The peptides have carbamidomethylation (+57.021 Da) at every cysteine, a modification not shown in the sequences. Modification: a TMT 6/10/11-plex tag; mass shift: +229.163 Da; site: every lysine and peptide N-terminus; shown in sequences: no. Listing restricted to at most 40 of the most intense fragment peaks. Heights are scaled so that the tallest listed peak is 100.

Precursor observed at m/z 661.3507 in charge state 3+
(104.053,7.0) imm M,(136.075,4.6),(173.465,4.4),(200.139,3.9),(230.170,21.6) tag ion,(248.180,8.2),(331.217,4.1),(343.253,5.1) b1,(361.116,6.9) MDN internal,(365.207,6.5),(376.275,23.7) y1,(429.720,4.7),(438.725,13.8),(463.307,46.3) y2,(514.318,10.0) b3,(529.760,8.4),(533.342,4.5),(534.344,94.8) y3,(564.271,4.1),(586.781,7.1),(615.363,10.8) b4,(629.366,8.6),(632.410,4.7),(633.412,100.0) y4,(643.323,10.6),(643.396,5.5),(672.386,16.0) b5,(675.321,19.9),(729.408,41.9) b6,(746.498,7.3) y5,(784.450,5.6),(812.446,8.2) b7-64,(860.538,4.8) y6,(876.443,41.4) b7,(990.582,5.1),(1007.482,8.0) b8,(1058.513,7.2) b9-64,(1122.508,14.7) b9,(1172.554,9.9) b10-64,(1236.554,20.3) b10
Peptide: IGNTGGM[+15.9949]MDNIVASK (0.99)
Modified residues: oxidation on M7 | Molecular formula: C77[13C]8H146N20[15N]2O27S2 | Monoisotopic mass: 1981.0378 Da | Precursor error: -3.8 ppm | Matched intensity: 79% | Bond coverage: 13 of 14 | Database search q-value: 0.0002 | Source protein: ATP citrate synthase (CTHT_0015950, G0S246) | Residues: 181-195 | Protein's organism: Chaetomium thermophilum | Measured neutral mass: 1981.030 Da | Stretches of unproven order: G2-N3

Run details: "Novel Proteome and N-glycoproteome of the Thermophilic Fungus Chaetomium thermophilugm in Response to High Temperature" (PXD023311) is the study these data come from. Sample organism: Thermochaetoides thermophila. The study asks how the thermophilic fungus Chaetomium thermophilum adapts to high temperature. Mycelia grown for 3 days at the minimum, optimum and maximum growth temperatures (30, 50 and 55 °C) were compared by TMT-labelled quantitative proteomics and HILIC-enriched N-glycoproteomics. Experimental condition: strain: CGMCC 3.17990; material: mycelium; medium: CCM medium; time: 3 days growth; temperature: 30, 50 and 55 °C mixed in one TMT set; fraction: 9. Enzymatic digestion was performed using trypsin. Acquired on Q Exactive Plus with HCD.